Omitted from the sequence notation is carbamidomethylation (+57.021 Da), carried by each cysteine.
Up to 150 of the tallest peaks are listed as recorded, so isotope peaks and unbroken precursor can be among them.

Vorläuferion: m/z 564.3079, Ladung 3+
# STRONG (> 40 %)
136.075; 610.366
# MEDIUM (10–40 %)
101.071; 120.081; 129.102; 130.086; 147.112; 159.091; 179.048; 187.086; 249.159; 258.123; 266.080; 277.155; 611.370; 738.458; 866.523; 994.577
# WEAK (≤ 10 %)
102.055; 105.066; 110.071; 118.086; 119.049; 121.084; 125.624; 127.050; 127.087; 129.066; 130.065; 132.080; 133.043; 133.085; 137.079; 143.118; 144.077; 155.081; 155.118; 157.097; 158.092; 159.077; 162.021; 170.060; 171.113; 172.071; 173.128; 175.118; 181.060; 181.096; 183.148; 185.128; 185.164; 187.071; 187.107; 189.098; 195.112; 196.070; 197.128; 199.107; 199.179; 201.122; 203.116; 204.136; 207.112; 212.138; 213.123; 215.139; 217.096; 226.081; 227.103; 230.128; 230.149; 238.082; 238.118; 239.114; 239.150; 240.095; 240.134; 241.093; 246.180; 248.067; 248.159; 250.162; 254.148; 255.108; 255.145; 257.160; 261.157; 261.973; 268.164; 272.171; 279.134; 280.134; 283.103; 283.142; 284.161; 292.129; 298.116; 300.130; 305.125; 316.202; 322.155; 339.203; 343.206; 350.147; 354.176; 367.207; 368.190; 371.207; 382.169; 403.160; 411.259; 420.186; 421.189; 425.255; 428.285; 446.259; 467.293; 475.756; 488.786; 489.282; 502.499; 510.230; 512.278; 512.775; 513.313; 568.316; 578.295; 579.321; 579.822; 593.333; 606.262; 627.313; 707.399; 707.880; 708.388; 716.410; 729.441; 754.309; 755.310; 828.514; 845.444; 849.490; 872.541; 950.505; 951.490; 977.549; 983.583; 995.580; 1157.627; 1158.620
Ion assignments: 136.075 (imm Y) | 610.366 (y6) | 249.159 (a2) | 159.091 (imm W) | 258.123 (internal AW) | 738.458 (y7) | 277.155 (b2) | 866.523 (y8) | 611.370 (y6 isotope) | 994.577 (y9) | 101.071 (imm Q) | 175.118 (y1) | 292.129 (internal YQ) | 230.128 (internal AW-CO) | 257.160 (y5(2+)) | 255.145 (y2-NH3) | 137.079 (imm Y isotope) | 1157.627 (y10) | 579.321 (y10(2+)) | 489.282 (y9-NH3(2+)) | 707.880 (y12(2+)) | 143.118 (internal GL-CO) | 322.155 (internal WY-CO) | 343.206 (y3) | 579.822 (y10(2+) isotope) | 513.313 (y5) | 250.162 (a2 isotope) | 272.171 (y2) | 127.087 (internal PG-CO) | 339.203 (internal PGLA) | 995.580 (y9 isotope) | 421.189 (internal AWY) | 849.490 (y8-NH3) | 185.128 (internal LA) | 977.549 (y9-NH3) | 171.113 (internal GL) | 155.081 (internal PG) | 268.164 (internal PGL) | 708.388 (y12(2+) isotope) | 371.207 (internal LAW) | 593.333 (y6-NH3) | 606.262 (internal WYQQ) | 158.092 (y1-NH3) | 420.186 (internal YQQ) | 350.147 (internal WY)
Candidate: YLAWYQQKPGLAPR
P(correct): 0.99
Calculated mass: 1689.8991 Da
Protein's organism: Homo sapiens
Measured neutral mass: 1689.902 Da
Cleavage: one end was not made by the enzyme
Order taken from the database: Y1-L2, A3-W4, G10-L11

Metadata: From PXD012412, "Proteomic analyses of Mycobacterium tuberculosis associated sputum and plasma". Organisms in this study: Mycobacterium tuberculosis and Homo sapiens. Proteomic survey of sputum and blood plasma from people with active tuberculosis, latent tuberculosis and healthy individuals, aiming to find biomarkers that distinguish infection outcomes. Recorded for this sample: extract: FASP tryptic digest. Protease for the digest: trypsin. MS instrument: Q Exactive | fragmentation: HCD.